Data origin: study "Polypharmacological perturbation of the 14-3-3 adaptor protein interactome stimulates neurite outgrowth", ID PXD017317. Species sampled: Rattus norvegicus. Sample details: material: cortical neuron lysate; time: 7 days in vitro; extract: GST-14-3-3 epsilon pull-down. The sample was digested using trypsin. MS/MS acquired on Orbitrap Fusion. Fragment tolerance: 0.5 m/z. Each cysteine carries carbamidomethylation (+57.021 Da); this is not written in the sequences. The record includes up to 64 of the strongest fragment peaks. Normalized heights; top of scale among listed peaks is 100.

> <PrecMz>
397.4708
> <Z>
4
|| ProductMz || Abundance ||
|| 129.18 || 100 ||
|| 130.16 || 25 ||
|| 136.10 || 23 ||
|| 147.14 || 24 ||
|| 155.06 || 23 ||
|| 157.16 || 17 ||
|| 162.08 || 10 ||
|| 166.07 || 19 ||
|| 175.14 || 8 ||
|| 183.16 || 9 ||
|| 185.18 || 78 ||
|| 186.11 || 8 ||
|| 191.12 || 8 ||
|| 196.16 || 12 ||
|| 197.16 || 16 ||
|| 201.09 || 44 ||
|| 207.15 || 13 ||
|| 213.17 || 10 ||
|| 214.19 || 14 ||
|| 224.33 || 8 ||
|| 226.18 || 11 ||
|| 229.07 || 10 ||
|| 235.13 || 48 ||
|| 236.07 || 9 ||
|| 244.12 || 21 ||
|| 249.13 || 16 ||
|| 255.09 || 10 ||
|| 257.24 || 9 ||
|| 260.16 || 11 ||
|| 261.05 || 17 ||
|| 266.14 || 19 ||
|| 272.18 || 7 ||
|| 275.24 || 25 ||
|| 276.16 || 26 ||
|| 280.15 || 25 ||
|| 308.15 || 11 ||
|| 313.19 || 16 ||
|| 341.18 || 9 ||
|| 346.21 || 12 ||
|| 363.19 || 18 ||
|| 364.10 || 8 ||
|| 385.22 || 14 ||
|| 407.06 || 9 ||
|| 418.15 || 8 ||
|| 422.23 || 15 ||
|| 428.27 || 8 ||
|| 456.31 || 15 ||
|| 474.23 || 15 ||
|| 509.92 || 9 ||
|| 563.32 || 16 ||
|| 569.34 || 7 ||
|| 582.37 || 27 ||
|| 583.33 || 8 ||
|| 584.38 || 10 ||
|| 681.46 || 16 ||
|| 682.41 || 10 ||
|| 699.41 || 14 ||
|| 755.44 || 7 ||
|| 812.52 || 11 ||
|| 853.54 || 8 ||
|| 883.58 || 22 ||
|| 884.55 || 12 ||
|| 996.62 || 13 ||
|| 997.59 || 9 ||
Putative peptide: VEPHQLAIDRPSPK, high, 99%
Modifications: none
Calculated mass: 1585.8576 Da
Precursor mass error: -2.2 ppm
Stretches of unproven order: V1-E2, P3-Q5, P11-S12
Peak labels:
- 147.14: y1
- 244.12: y2
- 428.27: y4
- 584.38: y5
- 699.41: y6
- 812.52: y7
- 407.06: y7^2
- 883.58: y8
- 996.62: y9
- 229.07: b2
- 129.18: y1-H2O
- 226.18: y2-H2O
- 313.19: y3-H2O
- 308.15: b3-H2O
- 201.09: a2
- 563.32: y10^2 or a5
- 884.55: y8 iso1
- 997.59: y9 iso1